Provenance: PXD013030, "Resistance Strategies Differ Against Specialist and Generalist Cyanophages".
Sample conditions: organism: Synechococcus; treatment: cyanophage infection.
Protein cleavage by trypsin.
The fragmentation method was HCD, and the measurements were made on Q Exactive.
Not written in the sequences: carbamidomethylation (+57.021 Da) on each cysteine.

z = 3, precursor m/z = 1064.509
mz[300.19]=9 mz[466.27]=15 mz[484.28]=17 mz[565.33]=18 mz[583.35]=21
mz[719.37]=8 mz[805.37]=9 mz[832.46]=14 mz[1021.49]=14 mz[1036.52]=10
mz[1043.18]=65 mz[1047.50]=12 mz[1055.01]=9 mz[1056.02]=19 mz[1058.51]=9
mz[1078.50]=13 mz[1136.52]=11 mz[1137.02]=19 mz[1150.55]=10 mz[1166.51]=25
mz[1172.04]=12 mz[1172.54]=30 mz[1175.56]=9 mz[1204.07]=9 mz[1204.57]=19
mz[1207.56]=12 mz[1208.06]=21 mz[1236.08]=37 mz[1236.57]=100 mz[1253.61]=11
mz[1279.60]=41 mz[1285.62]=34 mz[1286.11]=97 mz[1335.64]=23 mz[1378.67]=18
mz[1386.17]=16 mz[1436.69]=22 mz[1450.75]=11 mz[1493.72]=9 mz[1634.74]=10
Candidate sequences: {"SVITTVVGAADSASRFPSASDM[+15.9949]ESVQGSIQR, carrying a sodium ion in place of a proton (+21.982 Da) at an undetermined site": "40%", "another sequence or form": "60%"}
Fragment ions:
mz[300.19]=9[b3] mz[466.27]=15[unknown] mz[484.28]=17[b5-H2O] mz[565.33]=18[unknown] mz[583.35]=21[b6-H2O]
mz[719.37]=8[b15 2+] mz[805.37]=9[unknown] mz[832.46]=14[unknown] mz[1021.49]=14[b21 2+] mz[1036.52]=10[b11]
mz[1043.18]=65[p-CH4SO 3+] mz[1047.50]=12[unknown] mz[1055.01]=9[unknown] mz[1056.02]=19[unknown] mz[1058.51]=9[p-H2O 3+]
mz[1078.50]=13[y20 2+] mz[1136.52]=11[unknown] mz[1137.02]=19[unknown] mz[1150.55]=10[y10] mz[1166.51]=25[unknown]
mz[1172.04]=12[unknown] mz[1172.54]=30[unknown] mz[1175.56]=9[unknown] mz[1204.07]=9[unknown] mz[1204.57]=19[unknown]
mz[1207.56]=12[unknown] mz[1208.06]=21[unknown] mz[1236.08]=37[unknown] mz[1236.57]=100[unknown] mz[1253.61]=11[unknown]
mz[1279.60]=41[unknown] mz[1285.62]=34[unknown] mz[1286.11]=97[unknown] mz[1335.64]=23[unknown] mz[1378.67]=18[unknown]
mz[1386.17]=16[unknown] mz[1436.69]=22[b29-NH3 2+] mz[1450.75]=11[unknown] mz[1493.72]=9[unknown] mz[1634.74]=10[unknown]